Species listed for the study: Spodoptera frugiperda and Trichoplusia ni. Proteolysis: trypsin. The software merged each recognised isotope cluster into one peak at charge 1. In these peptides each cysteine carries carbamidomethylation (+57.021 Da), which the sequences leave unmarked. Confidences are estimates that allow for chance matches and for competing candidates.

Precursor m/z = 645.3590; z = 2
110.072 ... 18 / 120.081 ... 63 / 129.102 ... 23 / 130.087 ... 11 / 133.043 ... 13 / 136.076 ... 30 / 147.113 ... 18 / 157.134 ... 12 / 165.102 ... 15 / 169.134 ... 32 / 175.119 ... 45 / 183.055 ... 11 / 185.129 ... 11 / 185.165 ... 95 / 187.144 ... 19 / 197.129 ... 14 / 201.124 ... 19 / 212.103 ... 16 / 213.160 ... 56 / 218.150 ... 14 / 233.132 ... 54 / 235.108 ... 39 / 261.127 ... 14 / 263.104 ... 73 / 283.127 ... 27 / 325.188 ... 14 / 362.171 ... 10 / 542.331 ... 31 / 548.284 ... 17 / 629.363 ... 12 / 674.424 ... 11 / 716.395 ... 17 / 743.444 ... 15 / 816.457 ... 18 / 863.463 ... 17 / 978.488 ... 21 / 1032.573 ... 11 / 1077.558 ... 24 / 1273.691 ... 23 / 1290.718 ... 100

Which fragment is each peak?
y1 +K (147.11); y2 +A (218.15); y5 +PNI (542.33); y6 +S (629.36); y7 +S (716.40); y8 +F (863.46); y9 +D (978.49); y10 +V (1077.56); b2 +VI (213.16); y1-H2O (129.10); y1-NH3 (130.09); y2-NH3 (201.12); a2 (185.17); int. PNI (325.19); int. VDF (362.17); imm F (120.08)

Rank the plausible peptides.
1. VIVDFSSPNIAK | fairly confident
2. IVVDFSSPNIAK | doubtful
Another sequence also explains some of the peaks.

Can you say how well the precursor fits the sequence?
The calculated value is m/z 645.3586, and the resulting error is +0.6 ppm.

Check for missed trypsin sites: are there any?
There are none.

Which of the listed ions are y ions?
y1, y2, y5, y6, y7, y8, y9 and y10.

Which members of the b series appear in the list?
b2.